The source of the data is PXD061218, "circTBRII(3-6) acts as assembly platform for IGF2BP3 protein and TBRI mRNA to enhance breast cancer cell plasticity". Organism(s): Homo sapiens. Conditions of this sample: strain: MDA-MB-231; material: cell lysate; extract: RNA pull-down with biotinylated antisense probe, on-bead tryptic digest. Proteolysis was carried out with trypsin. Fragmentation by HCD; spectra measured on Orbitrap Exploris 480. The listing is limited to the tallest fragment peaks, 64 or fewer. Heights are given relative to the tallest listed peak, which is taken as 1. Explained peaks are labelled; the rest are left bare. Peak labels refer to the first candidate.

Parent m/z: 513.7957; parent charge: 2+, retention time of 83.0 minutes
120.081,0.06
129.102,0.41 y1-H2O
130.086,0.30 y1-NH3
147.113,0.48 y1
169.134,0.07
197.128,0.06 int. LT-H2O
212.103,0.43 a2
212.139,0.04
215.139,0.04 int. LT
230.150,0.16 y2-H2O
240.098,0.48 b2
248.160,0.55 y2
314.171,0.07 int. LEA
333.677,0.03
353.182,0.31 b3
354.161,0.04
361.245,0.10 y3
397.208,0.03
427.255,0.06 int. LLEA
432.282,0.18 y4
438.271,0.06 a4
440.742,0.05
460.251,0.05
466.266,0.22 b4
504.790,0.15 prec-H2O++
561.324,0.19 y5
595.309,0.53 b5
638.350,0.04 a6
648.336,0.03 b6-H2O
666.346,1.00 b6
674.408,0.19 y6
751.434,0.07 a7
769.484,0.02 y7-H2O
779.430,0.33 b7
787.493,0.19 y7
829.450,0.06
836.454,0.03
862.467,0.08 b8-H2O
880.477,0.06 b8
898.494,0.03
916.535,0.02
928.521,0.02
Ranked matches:
1) QE[-18.0106]LLEALTK (75%)